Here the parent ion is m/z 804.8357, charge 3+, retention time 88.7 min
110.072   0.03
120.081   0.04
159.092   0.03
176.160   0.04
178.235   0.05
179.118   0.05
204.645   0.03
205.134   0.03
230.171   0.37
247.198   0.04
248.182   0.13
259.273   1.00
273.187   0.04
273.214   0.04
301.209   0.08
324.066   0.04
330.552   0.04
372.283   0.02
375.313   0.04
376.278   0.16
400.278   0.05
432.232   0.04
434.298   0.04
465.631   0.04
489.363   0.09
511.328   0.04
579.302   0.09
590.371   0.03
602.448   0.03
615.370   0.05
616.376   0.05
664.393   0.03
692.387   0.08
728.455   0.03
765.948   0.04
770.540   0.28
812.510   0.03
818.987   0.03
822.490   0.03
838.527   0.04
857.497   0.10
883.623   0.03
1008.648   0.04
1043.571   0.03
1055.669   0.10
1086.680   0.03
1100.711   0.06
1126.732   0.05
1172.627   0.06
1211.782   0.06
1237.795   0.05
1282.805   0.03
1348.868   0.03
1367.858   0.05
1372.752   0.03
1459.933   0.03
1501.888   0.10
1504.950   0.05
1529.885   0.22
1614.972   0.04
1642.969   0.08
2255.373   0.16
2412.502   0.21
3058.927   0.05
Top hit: [TMT6plex]-AVQSLEWEK[TMT6plex]IPAIIK[TMT6plex] - high, 99%
Mods: a TMT 6/10/11-plex tag on the N-terminus, a TMT 6/10/11-plex tag on K9 and a TMT 6/10/11-plex tag on K15 | Elemental formula: C105[13C]12H193N22[15N]3O28 | Precursor mass error: +3.8 ppm | Explained intensity: 41% | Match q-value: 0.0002 | Protein match: Nucleoid occlusion protein (noc, P37524) | Protein's organism: Bacillus subtilis
Peaks accounted for: 159.092 imm W, 230.171 intact tag, 273.214 a1, 301.209 b1, 372.283 a2, 376.278 y1, 400.278 b2, 489.363 y2, 602.448 y3, 615.370 b4, 728.455 b5, 770.540 y5, 857.497 b6, 883.623 y6, 1043.571 b7, 1172.627 b8, 1501.888 a9, 1529.885 b9, 1614.972 a10, 1642.969 b10, 2412.502 p

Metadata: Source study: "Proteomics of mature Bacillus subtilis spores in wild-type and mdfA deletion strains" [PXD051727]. Sample origin: Bacillus subtilis PY79. Recorded for this sample: strain: PY79; material: mature spores; extract: high pH reversed-phase peptide fraction; fraction: 7. The protease used was trypsin. The instrument was Orbitrap Fusion.